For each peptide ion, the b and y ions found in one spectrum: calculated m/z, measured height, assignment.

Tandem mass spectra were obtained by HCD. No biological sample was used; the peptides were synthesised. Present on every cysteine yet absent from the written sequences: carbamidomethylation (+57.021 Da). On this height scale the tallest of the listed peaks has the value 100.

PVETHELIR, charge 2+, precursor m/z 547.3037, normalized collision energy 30
175.119 <14> y(1);
197.128 <37> b(2);
288.203 <4> y(2);
326.171 <16> b(3);
334.198 <8> y(5)^2+;
347.164 <1> b(6)^2+;
384.722 <8> y(6)^2+;
401.287 <8> y(3);
403.706 <1> b(7)^2+;
427.219 <5> b(4);
449.243 <15> y(7)^2+;
498.777 <27> y(8)^2+;
530.330 <17> y(4);
564.278 <3> b(5);
667.389 <28> y(5);
693.320 <4> b(6);
768.436 <43> y(6);
806.404 <4> b(7);
897.479 <100> y(7);
919.488 <3> b(8);
996.547 <26> y(8)

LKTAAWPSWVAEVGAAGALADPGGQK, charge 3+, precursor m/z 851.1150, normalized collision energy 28
147.113 <7> y(1);
389.214 <5> y(4);
485.308 <7> b(5);
486.267 <100> y(5);
601.294 <32> y(6);
670.844 <14> y(15)^2+;
670.854 <14> b(12)^2+;
671.388 <38> b(6);
672.331 <52> y(7);
720.388 <11> b(13)^2+;
748.898 <10> b(14)^2+;
785.415 <42> y(8);
819.936 <11> b(16)^2+;
848.446 <10> b(17)^2+;
856.452 <23> y(9);
913.474 <89> y(10);
984.511 <38> y(11);
1041.552 <11> b(9);
1055.548 <16> y(12);
1112.569 <38> y(13);
1211.638 <12> y(14);
1211.657 <12> b(11);
1340.680 <11> y(15);
1340.700 <11> b(12)

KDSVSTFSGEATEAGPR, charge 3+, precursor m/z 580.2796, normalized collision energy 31
175.119 <8> y(1);
244.129 <8> b(2);
272.172 <11> y(2);
315.664 <10> y(6)^2+;
329.193 <51> y(3);
331.161 <4> b(3);
351.182 <2> y(7)^2+;
400.230 <95> y(4);
426.709 <4> b(8)^2+;
430.230 <10> b(4);
517.262 <6> b(5);
519.741 <5> b(10)^2+;
529.273 <65> y(5);
555.259 <2> b(11)^2+;
605.783 <5> b(12)^2+;
618.309 <36> b(6);
630.321 <100> y(6);
701.358 <91> y(7);
748.355 <4> y(15)^2+;
765.378 <33> b(7);
830.400 <21> y(8);
852.410 <17> b(8);
887.422 <40> y(9);
909.431 <24> b(9);
974.454 <27> y(10);
1038.474 <34> b(10);
1109.511 <9> b(11)

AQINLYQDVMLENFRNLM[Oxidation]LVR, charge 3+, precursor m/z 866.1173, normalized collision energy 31
175.119 <10> y(1);
200.103 <100> b(2);
313.187 <14> b(3);
427.230 <13> b(4);
540.314 <11> b(5);
589.827 <4> y(9)^2+;
654.348 <2> y(10)^2+;
703.377 <3> b(6);
710.890 <3> y(11)^2+;
776.410 <8> y(12)^2+;
825.945 <15> y(13)^2+;
831.436 <3> b(7);
883.458 <17> y(14)^2+;
947.487 <33> y(15)^2+;
1029.019 <63> y(16)^2+;
1045.531 <1> b(9);
1085.561 <20> y(17)^2+;
1142.583 <43> y(18)^2+;
1199.125 <28> y(19)^2+

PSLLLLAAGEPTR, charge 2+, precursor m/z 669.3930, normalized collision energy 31
175.119 <3> y(1);
185.092 <20> b(2);
276.167 <1> y(2);
298.176 <59> b(3);
373.219 <20> y(3);
407.725 <1> y(8)^2+;
411.260 <52> b(4);
502.262 <6> y(4);
524.344 <36> b(5);
559.283 <42> y(5);
630.321 <55> y(6);
637.428 <15> b(6);
701.358 <100> y(7);
708.465 <8> b(7);
779.503 <4> b(8);
814.442 <96> y(8);
836.524 <1> b(9);
927.526 <66> y(9);
965.567 <1> b(10);
1040.610 <27> y(10);
1153.694 <10> y(11);
1240.726 <9> y(12)

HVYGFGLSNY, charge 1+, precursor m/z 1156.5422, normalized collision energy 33
237.135 <100> b(2);
296.124 <10> y(2);
383.156 <11> y(3);
400.198 <31> b(3);
457.219 <25> b(4);
496.240 <6> y(4);
604.288 <25> b(5);
661.309 <31> b(6);
757.352 <6> y(7);
774.393 <24> b(7);
861.425 <12> b(8);
920.415 <14> y(8)